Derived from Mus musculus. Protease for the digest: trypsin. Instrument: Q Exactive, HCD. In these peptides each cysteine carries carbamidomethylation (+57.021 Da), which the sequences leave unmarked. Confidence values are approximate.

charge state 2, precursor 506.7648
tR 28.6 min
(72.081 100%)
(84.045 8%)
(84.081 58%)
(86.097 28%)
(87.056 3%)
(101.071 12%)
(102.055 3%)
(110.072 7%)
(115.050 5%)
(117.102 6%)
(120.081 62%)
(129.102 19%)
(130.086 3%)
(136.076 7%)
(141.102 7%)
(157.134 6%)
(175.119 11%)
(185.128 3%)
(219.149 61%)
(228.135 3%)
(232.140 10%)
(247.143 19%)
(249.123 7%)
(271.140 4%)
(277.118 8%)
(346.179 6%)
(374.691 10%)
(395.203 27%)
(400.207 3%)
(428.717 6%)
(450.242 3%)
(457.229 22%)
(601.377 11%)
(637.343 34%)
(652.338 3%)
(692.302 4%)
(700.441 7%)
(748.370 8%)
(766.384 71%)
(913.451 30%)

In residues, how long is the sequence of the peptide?
Residues: 7.

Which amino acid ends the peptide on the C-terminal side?
Residue: arginine (R).

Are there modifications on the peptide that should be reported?
Yes (a diglycine remnant of ubiquitin on K4).

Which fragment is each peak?
imm. V: 72.08
y5: 766.38
imm. F: 120.08
a2: 219.15
y4: 637.34
y6: 913.45
y3: 395.20
y6^2+: 457.23
b2: 247.14
y1: 175.12
y5-H2O^2+: 374.69
y2: 232.14
y5-H2O: 748.37
int FE: 277.12
imm. E-H2O: 84.05
int FE-CO: 249.12
imm. Y: 136.08
imm. E: 102.06

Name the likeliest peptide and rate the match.
VFEK(gg)YGR (confident)

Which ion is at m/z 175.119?
m/z: 175.119 | Ion: y1 | Description: the last residue (R), charge 1+

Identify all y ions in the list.
y1, y2, y3, y4, y5 and y6.

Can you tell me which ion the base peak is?
The signal at m/z 72.081 corresponds to imm. V, namely the immonium ion of valine.

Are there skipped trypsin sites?
None were missed.